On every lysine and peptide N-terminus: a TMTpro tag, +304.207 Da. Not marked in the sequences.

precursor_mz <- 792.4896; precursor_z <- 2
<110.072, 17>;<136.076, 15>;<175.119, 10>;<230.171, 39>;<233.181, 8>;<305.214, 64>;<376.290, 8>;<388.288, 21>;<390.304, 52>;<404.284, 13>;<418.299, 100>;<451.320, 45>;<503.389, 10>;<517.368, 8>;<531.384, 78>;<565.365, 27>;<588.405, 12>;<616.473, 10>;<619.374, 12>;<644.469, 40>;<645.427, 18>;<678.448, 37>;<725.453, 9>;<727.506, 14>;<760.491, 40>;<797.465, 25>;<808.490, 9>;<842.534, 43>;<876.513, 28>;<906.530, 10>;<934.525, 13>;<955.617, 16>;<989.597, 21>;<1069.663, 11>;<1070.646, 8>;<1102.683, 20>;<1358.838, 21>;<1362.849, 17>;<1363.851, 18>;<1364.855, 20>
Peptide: ILLM(+15.99)DLNK
ID confidence: confident
Calculated monoisotopic mass: 1582.9613 Da
Mass error: +2.1 ppm
Cleavages seen: 6 of 7
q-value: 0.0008
Measured neutral mass: 1582.965 Da
Annotated peaks:
<110.072, 17> [?];<136.076, 15> [?];<175.119, 10> [?];<230.171, 39> [?];<233.181, 8> [?];<305.214, 64> [tag ion];<376.290, 8> [?];<388.288, 21> [?];<390.304, 52> [a1+];<404.284, 13> [?];<418.299, 100> [b1+];<451.320, 45> [y1+];<503.389, 10> [a2+];<517.368, 8> [?];<531.384, 78> [b2+];<565.365, 27> [y2+];<588.405, 12> [?];<616.473, 10> [a3+];<619.374, 12> [?];<644.469, 40> [b3+];<645.427, 18> [?];<678.448, 37> [y3+];<725.453, 9> [?];<727.506, 14> [b4-CH4SO+];<760.491, 40> [precursor-CH4SO++];<797.465, 25> [?];<808.490, 9> [?];<842.534, 43> [b5-CH4SO+];<876.513, 28> [y5-CH4SO+];<906.530, 10> [b5+];<934.525, 13> [?];<955.617, 16> [b6-CH4SO+];<989.597, 21> [y6-CH4SO+];<1069.663, 11> [b7-CH4SO+];<1070.646, 8> [?];<1102.683, 20> [y7-CH4SO+];<1358.838, 21> [?];<1362.849, 17> [?];<1363.851, 18> [?];<1364.855, 20> [?]

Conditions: Organism: Mus musculus. Conditions of this sample: run type: fraction series; material: liver; fraction: 15. Proteolysis: trypsin. How were the spectra acquired? On Orbitrap Exploris 480, using HCD.